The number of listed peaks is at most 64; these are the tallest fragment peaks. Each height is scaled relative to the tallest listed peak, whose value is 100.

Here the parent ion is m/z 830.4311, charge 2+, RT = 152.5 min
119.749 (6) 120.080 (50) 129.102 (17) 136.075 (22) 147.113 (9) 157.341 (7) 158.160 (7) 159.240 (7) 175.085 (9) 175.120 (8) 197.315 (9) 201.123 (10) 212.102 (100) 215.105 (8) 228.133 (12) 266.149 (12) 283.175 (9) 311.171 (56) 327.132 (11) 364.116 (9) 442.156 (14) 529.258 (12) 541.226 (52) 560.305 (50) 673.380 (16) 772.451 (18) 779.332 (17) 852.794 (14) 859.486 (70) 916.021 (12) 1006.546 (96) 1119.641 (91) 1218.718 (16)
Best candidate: DDPNVLFSVINDLAK
Confidence in the match: 99%
Alternatives: none found
Monoisotopic mass: 1658.8516 Da
Mass error: -2.4 ppm
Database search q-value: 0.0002
Residues whose order the peaks leave open: D1-N4, N11-A14
Ion assignments: int(PN) = 212.102 | y9 = 1006.546 | y10 = 1119.641 | y8 = 859.486 | int(PNV) = 311.171 | b5 = 541.226 | imm. F = 120.080 | y5 = 560.305 | y7 = 772.451 | y1-H2O = 129.102 | y11 = 1218.718 | y6 = 673.380 | b4 = 442.156 | int(IN) = 228.133 | int(DPN) = 327.132 | y2-NH3 = 201.123 | y1 = 147.113

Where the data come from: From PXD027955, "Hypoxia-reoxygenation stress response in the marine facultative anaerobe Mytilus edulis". Sample organism: Mytilus edulis. Sample details: material: digestive gland mitochondria; extract: phosphoprotein enrichment; treatment: normoxic control. Digestion enzyme: trypsin. Note that the instrument was Q Exactive.